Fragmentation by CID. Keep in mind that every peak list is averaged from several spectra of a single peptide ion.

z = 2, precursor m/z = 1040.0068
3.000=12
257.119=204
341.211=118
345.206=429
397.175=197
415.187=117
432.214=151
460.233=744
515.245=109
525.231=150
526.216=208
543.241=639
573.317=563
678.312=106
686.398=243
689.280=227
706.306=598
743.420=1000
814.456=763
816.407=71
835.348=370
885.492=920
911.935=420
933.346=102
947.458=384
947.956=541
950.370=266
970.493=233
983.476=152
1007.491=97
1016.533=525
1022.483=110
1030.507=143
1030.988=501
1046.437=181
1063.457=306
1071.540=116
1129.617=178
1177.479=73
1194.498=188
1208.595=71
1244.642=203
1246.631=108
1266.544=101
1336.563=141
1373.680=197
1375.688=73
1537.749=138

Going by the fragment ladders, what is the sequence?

Taking the precursor at m/z 1040.0068 with its charge of 2+, we get a neutral mass of 2077.999 Da.

y series from the C-terminal end, starting value H2O + H+ (19.018):
y ion 345.206: +326.188 = an unresolved gap
y ion 460.233: +115.027 = D
y ion 573.317: +113.084 = L/I
y ion 686.398: +113.081 = L/I
y ion 743.420: +57.022 = G
y ion 814.456: +71.036 = A
y ion 885.492: +71.036 = A
y ion 1016.533: +131.041 = M
y ion 1129.617: +113.084 = L/I
y ion 1244.642: +115.025 = D
y ion 1373.680: +129.038 = E
From the end of the y ladder to the whole peptide (MH+): 705.33 = an unresolved gap

b series, N-terminal residue first, counted from a proton (1.007):
b ion 257.119: +256.112 = tentatively Q + Q
b ion 415.187: +158.068 = a gap that may be A + S, or G + T (this step gives no order)
b ion 543.241: +128.054 = Q
b ion 706.306: +163.065 = Y
b ion 835.348: +129.042 = E
b ion 950.370: +115.022 = D
b ion 1063.457: +113.087 = L/I
b ion 1194.498: +131.041 = M
b ion 1336.563: +142.065 = tentatively A + A

That gives [256.112 Da][158.068 Da]QYEDLMAAGLLD[326.188 Da]; these steps do not settle the rest. I and L are not distinguished.

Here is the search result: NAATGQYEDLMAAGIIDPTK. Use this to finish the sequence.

The gap of 256.112 is NAA, calculated 256.117.
The gap of 158.068 is TG, calculated 158.069.
The gap of 326.188 is PTK, calculated 326.195.
Peptide mass: 2077.999 Da (calculated).

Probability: 99%
Fragment ions: 743.420 = y7, 885.492 = y9, 814.456 = y8, 460.233 = y4, 543.241 = b6, 706.306 = b7, 573.317 = y5, 947.956 = y18 2+ iso1, 1016.533 = y10, 1030.988 = p-H2O 2+, 345.206 = y3, 911.935 = y17 2+, 947.458 = y18 2+, 835.348 = b8, 1063.457 = b10, 950.370 = b9, 686.398 = y6, 689.280 = b7-NH3, 526.216 = b6-NH3, 257.119 = b3, 1244.642 = y12, 397.175 = b5-H2O, 1373.680 = y13, 1194.498 = b11, 1046.437 = b10-NH3, 1129.617 = y11, 525.231 = b6-H2O, 1336.563 = b13, 415.187 = b5, 515.245 = a6, 678.312 = a7, 933.346 = b9-NH3, 1177.479 = b11-NH3